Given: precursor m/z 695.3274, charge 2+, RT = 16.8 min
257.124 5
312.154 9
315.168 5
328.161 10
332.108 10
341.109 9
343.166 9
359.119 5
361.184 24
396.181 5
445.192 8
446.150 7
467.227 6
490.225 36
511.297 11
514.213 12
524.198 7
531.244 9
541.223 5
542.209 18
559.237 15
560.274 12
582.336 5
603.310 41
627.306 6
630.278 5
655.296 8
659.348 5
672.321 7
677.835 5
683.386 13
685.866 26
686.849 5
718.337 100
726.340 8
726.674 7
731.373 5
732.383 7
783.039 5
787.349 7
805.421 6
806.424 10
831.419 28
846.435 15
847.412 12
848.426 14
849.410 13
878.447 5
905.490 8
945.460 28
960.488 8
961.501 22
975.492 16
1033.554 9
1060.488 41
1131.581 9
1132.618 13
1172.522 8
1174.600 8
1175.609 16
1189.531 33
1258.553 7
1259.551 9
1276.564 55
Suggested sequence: ISEDNLDIEN(deam)AR [0.45]; or LSEDNLDIEN(deam)AR [0.45]
The sequence fits with Ile and with Leu.
Observed mass: 1388.640 Da
Annotated peaks (best match):
312.154  b3-H2O
332.108  SED internal
341.109  EDN-H2O internal
359.119  EDN internal
361.184  y3
445.192  b4
446.150  SEDN internal
490.225  y4
531.244  a5
541.223  b5-H2O
542.209  b5-NH3
559.237  b5
603.310  y5
630.278  y11-NH3(2+)
655.296  b6-NH3
672.321  b6
718.337  y6
787.349  b7
831.419  y7
945.460  y8
1060.488  y9
1189.531  y10
1258.553  y11-H2O
1259.551  y11-NH3
1276.564  y11

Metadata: This one is from Myxococcus xanthus. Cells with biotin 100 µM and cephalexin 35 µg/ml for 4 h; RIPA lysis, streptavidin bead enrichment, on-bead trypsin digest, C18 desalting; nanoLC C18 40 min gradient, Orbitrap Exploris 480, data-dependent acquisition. Sample conditions: material: cells; treatment: biotin 100 µM and cephalexin 35 µg/ml; time: 4 h; medium: 1% CTT liquid medium; extract: streptavidin enrichment of biotinylated proteins, on-bead tryptic digest. Digestion was done with trypsin. MS2 spectra: HCD, acquired on Orbitrap Exploris 480.